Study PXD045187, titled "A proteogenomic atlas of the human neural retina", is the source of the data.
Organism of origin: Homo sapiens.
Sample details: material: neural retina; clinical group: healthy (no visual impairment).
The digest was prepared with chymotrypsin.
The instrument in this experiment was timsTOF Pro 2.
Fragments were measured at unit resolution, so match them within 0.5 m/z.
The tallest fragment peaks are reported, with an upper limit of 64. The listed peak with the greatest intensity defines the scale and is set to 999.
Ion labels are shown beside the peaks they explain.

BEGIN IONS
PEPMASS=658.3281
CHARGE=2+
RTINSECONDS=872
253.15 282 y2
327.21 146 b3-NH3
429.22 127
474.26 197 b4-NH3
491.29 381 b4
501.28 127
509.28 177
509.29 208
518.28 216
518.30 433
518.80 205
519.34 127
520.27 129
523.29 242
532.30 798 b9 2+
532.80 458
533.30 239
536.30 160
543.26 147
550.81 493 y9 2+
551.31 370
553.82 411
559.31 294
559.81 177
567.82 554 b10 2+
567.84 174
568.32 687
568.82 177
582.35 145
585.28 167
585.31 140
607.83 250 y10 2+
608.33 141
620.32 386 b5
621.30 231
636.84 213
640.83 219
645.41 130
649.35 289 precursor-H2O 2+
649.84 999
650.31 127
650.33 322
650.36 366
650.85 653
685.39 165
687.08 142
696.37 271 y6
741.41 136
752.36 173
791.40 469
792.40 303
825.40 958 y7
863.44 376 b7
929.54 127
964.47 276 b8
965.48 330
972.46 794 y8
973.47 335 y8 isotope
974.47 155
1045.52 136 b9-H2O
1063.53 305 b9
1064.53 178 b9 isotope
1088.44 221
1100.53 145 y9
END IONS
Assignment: TNKFEDKTVAY, 98%
Mods: none
Formula: C59H90N14O20
Error: -3.0 ppm
Matched intensity: 40%
Bonds covered: 9 of 10
Protein match: Protein disulfide-isomerase A3 (PDIA3, P30101)
Protein positions: 212-222
Taxon: Homo sapiens
Precursor neutral mass: 1314.642 Da
Residues the ladder does not order: D6-K7